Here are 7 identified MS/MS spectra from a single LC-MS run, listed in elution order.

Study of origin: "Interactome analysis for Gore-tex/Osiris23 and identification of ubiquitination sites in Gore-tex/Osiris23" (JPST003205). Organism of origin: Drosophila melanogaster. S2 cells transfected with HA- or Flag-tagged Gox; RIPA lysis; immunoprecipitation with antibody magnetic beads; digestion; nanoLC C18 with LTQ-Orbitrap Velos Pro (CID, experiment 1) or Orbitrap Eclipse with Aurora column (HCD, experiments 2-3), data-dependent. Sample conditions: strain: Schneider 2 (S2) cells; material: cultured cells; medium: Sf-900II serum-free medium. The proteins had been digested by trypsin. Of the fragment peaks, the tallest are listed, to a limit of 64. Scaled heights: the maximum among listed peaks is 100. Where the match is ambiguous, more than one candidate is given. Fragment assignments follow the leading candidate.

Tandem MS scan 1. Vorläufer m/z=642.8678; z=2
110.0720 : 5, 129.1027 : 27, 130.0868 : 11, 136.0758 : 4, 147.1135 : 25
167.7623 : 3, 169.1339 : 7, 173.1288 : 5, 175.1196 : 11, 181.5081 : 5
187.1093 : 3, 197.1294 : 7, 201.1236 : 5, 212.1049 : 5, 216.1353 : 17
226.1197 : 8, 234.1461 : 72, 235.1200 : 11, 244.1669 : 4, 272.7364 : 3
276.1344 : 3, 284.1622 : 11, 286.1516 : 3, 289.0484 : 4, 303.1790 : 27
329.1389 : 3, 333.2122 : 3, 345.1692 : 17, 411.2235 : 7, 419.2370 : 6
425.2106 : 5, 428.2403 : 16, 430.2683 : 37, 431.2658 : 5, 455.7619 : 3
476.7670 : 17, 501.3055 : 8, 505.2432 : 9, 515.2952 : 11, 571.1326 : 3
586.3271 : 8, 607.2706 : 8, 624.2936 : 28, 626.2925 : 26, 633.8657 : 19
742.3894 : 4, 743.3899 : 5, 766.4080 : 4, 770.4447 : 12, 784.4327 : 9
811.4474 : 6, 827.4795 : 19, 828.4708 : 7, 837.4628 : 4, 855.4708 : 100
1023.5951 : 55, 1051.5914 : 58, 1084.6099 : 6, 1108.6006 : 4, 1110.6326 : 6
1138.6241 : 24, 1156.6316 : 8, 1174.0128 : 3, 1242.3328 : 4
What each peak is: 129.1027 -> y1-H2O, 130.0868 -> y1-NH3, 147.1135 -> y1, 169.1339 -> int(PV-CO), 173.1288 -> a2, 187.1093 -> int(VS), 197.1294 -> int(PV), 201.1236 -> b2, 216.1353 -> y2-H2O, 234.1461 -> y2, 284.1622 -> int(PVS), 333.2122 -> y3, 419.2370 -> b9-H2O++, 428.2403 -> b9++, 430.2683 -> y4, 476.7670 -> b10++, 501.3055 -> y5, 515.2952 -> b5, 586.3271 -> y12++, 633.8657 -> prec-H2O++, 770.4447 -> y8, 784.4327 -> b8, 827.4795 -> a9, 837.4628 -> b9-H2O, 855.4708 -> b9, 1023.5951 -> a11, 1051.5914 -> b11, 1084.6099 -> y11, 1110.6326 -> a12, 1138.6241 -> b12
Potential peptides:
1. LSGTRPATAPVSK (confidence 0.99)
Backbone bonds with an ion: 8 of 12 | Protein's organism: Drosophila melanogaster

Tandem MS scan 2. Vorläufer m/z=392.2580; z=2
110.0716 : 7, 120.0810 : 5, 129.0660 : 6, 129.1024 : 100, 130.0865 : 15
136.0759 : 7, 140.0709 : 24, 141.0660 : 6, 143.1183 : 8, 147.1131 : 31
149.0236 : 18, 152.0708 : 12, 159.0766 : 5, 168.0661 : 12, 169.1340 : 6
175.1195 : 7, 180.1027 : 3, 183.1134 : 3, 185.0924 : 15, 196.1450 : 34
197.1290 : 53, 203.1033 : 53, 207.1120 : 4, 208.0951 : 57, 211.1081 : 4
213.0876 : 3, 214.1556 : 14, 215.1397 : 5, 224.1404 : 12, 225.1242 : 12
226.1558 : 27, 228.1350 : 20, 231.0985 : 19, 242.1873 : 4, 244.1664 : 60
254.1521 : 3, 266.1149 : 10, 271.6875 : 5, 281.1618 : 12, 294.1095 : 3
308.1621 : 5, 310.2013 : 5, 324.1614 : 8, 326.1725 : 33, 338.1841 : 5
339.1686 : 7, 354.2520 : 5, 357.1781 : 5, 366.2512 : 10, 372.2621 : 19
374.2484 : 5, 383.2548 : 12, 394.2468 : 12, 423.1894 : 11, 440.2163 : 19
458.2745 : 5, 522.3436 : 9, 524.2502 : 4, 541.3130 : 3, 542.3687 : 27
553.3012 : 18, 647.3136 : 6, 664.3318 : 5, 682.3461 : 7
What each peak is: 129.1024 -> y1-H2O, 130.0865 -> y1-NH3, 147.1131 -> y1, 214.1556 -> a2, 224.1404 -> b2-H2O, 225.1242 -> b2-NH3, 226.1558 -> y2-H2O, 244.1664 -> y2, 271.6875 -> y5++, 281.1618 -> b3-H2O, 310.2013 -> b6-H2O++, 354.2520 -> y3-H2O, 372.2621 -> y3, 383.2548 -> prec-H2O++, 394.2468 -> b4-H2O, 522.3436 -> b5-H2O, 542.3687 -> y5
Potential peptides:
1. QLGLKPK (confidence 0.98)
Backbone bonds with an ion: 4 of 6 | Protein's organism: Drosophila melanogaster

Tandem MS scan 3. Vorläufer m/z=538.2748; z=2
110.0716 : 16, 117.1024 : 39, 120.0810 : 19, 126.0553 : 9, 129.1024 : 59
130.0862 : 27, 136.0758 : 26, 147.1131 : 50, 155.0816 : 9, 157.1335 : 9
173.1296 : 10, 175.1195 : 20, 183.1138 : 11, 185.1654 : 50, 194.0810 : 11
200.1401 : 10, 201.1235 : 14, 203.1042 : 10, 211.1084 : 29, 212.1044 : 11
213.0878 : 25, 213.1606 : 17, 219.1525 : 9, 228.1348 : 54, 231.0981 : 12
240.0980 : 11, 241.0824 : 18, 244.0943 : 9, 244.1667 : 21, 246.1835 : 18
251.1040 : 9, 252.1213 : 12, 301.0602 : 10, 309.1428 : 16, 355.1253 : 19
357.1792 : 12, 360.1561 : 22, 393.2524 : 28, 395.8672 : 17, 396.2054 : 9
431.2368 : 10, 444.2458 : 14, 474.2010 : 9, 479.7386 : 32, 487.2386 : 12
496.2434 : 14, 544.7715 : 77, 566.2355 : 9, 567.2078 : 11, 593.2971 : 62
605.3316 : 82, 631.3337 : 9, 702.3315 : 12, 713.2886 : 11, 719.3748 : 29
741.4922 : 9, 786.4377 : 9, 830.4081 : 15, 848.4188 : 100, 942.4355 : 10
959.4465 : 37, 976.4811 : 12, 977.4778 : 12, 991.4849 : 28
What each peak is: 120.0810 -> immonium F, 129.1024 -> y1-H2O, 130.0862 -> y1-NH3, 147.1131 -> y1, 200.1401 -> a2, 211.1084 -> b2-NH3, 228.1348 -> b2, 246.1835 -> y2, 357.1792 -> b3, 360.1561 -> int(PDF), 393.2524 -> y3, 474.2010 -> int(NPDF), 479.7386 -> y8-H2O++, 605.3316 -> y5, 719.3748 -> y6, 830.4081 -> y7-H2O, 848.4188 -> y7, 959.4465 -> y8-NH3, 976.4811 -> y8, 977.4778 -> y8 iso1
Potential peptides:
1. VQENPDFVK (confidence 0.99)
Backbone bonds with an ion: 7 of 8 | Protein's organism: Drosophila melanogaster

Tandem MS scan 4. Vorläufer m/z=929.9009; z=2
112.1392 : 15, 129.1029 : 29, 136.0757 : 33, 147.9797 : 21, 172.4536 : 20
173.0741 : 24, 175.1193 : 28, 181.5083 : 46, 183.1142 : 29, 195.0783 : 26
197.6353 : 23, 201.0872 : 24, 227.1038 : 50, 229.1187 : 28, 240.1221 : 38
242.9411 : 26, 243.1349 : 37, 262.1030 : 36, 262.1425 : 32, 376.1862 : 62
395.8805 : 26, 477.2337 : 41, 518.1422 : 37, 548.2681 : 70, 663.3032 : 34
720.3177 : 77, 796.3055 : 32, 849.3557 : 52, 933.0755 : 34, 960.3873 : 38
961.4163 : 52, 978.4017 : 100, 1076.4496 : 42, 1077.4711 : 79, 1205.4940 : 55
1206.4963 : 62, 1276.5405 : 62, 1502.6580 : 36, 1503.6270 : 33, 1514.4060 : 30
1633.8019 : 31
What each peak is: 175.1193 -> y1, 243.1349 -> b2, 961.4163 -> y8, 1076.4496 -> y9, 1205.4940 -> y10, 1206.4963 -> y10 iso1, 1276.5405 -> y11
Potential peptides:
1. LENPEAEDEDEAENVR (confidence 0.90)
Backbone bonds with an ion: 6 of 15 | Protein's organism: Drosophila melanogaster

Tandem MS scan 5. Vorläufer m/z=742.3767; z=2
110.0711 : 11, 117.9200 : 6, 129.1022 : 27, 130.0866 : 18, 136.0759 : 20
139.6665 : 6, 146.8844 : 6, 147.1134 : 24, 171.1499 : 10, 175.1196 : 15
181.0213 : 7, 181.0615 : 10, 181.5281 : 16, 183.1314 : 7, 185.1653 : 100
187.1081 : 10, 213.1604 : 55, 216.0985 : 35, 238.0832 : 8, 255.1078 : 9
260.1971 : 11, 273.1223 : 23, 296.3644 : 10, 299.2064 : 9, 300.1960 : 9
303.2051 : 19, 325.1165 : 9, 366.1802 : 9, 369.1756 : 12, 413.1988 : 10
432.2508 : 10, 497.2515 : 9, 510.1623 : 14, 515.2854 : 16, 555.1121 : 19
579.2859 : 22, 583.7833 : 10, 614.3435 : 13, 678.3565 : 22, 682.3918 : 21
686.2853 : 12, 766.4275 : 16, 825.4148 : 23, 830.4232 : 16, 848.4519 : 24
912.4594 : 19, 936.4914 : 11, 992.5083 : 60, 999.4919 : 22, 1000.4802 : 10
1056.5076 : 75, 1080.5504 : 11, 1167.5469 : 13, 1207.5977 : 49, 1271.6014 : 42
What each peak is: 129.1022 -> y1-H2O, 130.0866 -> y1-NH3, 147.1134 -> y1, 185.1653 -> a2, 187.1081 -> int(VS), 213.1604 -> b2, 216.0985 -> int(SQ), 273.1223 -> int(SQG), 300.1960 -> b3, 303.2051 -> y3, 432.2508 -> y4, 515.2854 -> y5-CH4SO, 579.2859 -> y5, 583.7833 -> y11-H2O++, 678.3565 -> y6, 825.4148 -> y7, 912.4594 -> y8, 992.5083 -> y10-CH4SO, 999.4919 -> y9, 1056.5076 -> y10, 1167.5469 -> y11-NH3, 1207.5977 -> y12-CH4SO, 1271.6014 -> y12
Potential peptides:
1. LVSQGSSFVM(ox)EGVK (confidence 0.99)
Backbone bonds with an ion: 11 of 13 | Protein's organism: Drosophila melanogaster

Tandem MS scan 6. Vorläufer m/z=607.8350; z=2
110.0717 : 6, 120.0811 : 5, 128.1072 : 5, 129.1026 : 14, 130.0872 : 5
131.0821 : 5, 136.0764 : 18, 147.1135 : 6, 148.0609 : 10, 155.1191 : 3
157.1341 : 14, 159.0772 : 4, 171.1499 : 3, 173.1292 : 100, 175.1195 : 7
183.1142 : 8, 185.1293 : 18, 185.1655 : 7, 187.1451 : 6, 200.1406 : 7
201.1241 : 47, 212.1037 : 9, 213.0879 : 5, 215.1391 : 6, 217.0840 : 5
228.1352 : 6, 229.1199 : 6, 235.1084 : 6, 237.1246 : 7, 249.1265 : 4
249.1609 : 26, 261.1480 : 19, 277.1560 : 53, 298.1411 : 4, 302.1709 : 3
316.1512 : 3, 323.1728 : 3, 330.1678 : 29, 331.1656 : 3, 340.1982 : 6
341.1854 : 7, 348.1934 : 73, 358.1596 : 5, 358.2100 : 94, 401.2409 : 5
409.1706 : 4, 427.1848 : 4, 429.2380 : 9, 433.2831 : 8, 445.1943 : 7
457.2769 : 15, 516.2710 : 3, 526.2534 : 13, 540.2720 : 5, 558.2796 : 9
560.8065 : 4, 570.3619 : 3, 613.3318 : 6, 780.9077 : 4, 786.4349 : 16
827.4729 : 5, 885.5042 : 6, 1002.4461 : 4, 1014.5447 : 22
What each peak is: 129.1026 -> y1-H2O, 130.0872 -> y1-NH3, 147.1135 -> y1, 173.1292 -> a2, 183.1142 -> b2-H2O, 201.1241 -> b2, 212.1037 -> int(PN), 217.0840 -> int(SE), 229.1199 -> int(VE), 298.1411 -> int(EVS-H2O), 302.1709 -> a3, 316.1512 -> int(EVS), 330.1678 -> b3, 340.1982 -> y3-H2O, 341.1854 -> y3-NH3, 358.2100 -> y3, 401.2409 -> a4, 429.2380 -> b4, 445.1943 -> int(EVSE), 457.2769 -> y4, 516.2710 -> b5, 570.3619 -> y5, 786.4349 -> y7, 885.5042 -> y8, 1014.5447 -> y9
Potential peptides:
1. TVEVSEIVPNK (confidence 0.99)
Backbone bonds with an ion: 8 of 10 | Protein's organism: Drosophila melanogaster

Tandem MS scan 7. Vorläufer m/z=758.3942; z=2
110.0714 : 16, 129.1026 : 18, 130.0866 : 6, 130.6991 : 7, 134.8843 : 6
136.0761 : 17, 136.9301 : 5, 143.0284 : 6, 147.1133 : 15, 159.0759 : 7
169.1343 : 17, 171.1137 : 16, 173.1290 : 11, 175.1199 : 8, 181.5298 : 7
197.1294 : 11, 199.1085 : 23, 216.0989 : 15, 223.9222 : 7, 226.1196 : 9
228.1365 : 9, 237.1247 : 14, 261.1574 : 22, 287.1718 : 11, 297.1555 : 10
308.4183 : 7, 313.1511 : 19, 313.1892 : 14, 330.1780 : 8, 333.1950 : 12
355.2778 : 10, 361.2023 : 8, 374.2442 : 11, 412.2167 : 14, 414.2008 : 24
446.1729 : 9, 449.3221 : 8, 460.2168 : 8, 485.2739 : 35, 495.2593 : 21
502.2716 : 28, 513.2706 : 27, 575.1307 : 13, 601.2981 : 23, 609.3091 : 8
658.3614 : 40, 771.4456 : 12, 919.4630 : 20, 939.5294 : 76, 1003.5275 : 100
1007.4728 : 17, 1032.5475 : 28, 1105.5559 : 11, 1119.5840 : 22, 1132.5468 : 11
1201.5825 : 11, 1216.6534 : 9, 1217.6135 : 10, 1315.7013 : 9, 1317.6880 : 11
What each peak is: 129.1026 -> y1-H2O, 130.0866 -> y1-NH3, 147.1133 -> y1, 171.1137 -> a2, 199.1085 -> b2, 216.0989 -> int(TGG), 228.1365 -> int(LGG), 261.1574 -> y3, 313.1511 -> int(PTGG), 374.2442 -> y4, 414.2008 -> b5, 485.2739 -> a6, 495.2593 -> b6-H2O, 502.2716 -> y10++, 513.2706 -> b6, 939.5294 -> y10-CH4SO, 1003.5275 -> y10, 1216.6534 -> y13, 1317.6880 -> y14
Potential peptides:
1. TPTGGVPM(ox)TGNLLGGK (confidence 0.90)
Backbone bonds with an ion: 7 of 15 | Protein's organism: Drosophila melanogaster